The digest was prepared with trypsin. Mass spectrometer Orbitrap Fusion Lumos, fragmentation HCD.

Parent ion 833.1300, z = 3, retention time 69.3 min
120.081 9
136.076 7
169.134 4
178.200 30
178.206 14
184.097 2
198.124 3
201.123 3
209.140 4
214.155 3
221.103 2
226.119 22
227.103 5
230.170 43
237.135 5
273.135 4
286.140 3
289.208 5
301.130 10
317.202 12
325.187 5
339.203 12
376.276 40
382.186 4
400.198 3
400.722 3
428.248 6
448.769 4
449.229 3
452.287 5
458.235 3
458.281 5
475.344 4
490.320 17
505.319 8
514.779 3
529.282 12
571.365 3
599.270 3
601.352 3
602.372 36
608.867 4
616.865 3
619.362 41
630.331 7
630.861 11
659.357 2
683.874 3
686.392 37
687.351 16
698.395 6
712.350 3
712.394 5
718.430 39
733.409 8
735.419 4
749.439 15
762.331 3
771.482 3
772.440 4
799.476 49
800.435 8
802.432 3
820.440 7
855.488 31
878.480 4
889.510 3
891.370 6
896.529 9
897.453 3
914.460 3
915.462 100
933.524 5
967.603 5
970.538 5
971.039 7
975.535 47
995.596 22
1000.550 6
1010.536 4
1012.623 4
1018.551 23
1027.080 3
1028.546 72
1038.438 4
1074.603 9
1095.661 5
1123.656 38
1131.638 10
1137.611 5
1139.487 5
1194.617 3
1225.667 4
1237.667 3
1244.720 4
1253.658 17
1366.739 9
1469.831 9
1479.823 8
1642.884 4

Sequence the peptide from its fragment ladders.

The precursor has m/z 833.1300 and charge 3+, which gives a neutral mass of 2496.368 Da.

y series | from C-terminus | start H2O + H+ (19.018):
y1 376.276: +357.258 = K(+229.16)
y2 490.320: +114.044 = N
y3 619.362: +129.042 = E
y4 718.430: +99.068 = V
y5 855.488: +137.058 = H
y6 1018.551: +163.063 = Y
y7 1131.638: +113.087 = L/I
y8 1244.720: +113.082 = L/I
y10 1469.831: +225.111 = tentatively P + Q, order unknown
From the end of the y ladder to the whole peptide (MH+): 1027.54 = an unresolved gap

b ladder (N-terminus first), start = proton (1.007):
b1 317.202: +316.195 = S with the terminal +229.16
b3 529.282: +212.080 = tentatively D + P, order unknown
b4 630.331: +101.049 = T
b5 687.351: +57.020 = G
b6 800.435: +113.084 = L/I
b7 915.462: +115.027 = D
b8 1028.546: +113.084 = L/I
b10 1253.658: +225.112 = tentatively P + Q, order unknown
b11 1366.739: +113.081 = L/I
b12 1479.823: +113.084 = L/I
b13 1642.884: +163.061 = Y

Together the steps give (+229.16)-S{212.080}TGLDL{225.112}LLYHVENK(+229.16), with each open stretch written as its mass. I and L are not distinguished.

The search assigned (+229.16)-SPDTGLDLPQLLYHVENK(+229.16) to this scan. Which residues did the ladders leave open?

The gap of 212.080 is PD, calculated 212.080.
The gap of 225.112 is PQ, calculated 225.111.
Whole peptide: calculated 2496.363 Da, measured 2496.368.

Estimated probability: 99%
Ion assignments: {"136.076": "Imm-Y", "198.124": "internal-PQ-CO", "209.140": "internal-HV-CO", "226.119": "internal-PQ", "230.170": "whole tag", "237.135": "internal-HV", "273.135": "internal-YH-CO", "286.140": "internal-GLD", "289.208": "a1", "301.130": "internal-YH", "317.202": "b1", "339.203": "internal-LPQ", "376.276": "y1", "400.198": "internal-YHV", "428.248": "y5^2", "452.287": "internal-LPQL", "490.320": "y2", "529.282": "b3", "599.270": "internal-PDTGLD", "601.352": "y3-H2O", "619.362": "y3", "630.331": "b4", "659.357": "a5", "687.351": "b5", "718.430": "y4", "735.419": "y10^2", "772.440": "a6", "800.435": "b6", "855.488": "y5", "897.453": "b7-H2O", "915.462": "b7", "1000.550": "y6-H2O", "1010.536": "b8-H2O", "1018.551": "y6", "1028.546": "b8", "1131.638": "y7", "1225.667": "a10", "1244.720": "y8", "1253.658": "b10", "1366.739": "b11", "1469.831": "y10", "1479.823": "b12", "1642.884": "b13"}